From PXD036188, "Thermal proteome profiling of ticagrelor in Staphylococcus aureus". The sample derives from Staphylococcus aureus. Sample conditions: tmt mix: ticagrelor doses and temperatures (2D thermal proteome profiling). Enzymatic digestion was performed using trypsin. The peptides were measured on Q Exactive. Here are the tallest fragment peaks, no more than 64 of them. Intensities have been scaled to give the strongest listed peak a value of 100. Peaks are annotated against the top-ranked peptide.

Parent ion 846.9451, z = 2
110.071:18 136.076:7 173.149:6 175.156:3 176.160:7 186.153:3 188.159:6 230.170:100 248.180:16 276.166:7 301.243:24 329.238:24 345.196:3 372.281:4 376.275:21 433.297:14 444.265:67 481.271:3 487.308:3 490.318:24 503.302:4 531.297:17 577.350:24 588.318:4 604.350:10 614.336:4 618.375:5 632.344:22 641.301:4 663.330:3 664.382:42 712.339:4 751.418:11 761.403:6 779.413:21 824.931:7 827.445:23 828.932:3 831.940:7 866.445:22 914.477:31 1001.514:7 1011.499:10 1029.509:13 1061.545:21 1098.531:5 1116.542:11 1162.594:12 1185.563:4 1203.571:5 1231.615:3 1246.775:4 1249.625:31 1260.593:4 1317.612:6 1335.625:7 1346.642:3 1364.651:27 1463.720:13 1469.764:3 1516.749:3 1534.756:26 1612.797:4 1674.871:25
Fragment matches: 376.275 y1, 433.297 y2, 490.318 y3, 577.350 y4, 664.382 y5, 827.445 y6, 914.477 y7, 1061.545 y8, 1162.594 y9, 1249.625 y10, 1364.651 y11, 329.238 b1, 444.265 b2, 531.297 b3, 632.344 b4, 779.413 b5, 866.445 b6, 1029.509 b7, 1116.542 b8, 1203.571 b9, 1260.593 b10, 1317.612 b11, 1231.615 y10-H2O, 1346.642 y11-H2O, 614.336 b4-H2O, 761.403 b5-H2O, 1011.499 b7-H2O, 1098.531 b8-H2O, 1185.563 b9-H2O, 301.243 a1, 503.302 a3, 604.350 a4, 751.418 a5, 1001.514 a7, 136.076 Y immonium, 230.170 tag ion
Proposed peptide: (+229.16)-VDSTFSYSSGGK(+229.16) (secure)
Chemical formula: C69[13C]8H119N15[15N]2O25; Precursor mass error: -0.9 ppm; Bond coverage: 11 of 11; Order not shown by the fragments: none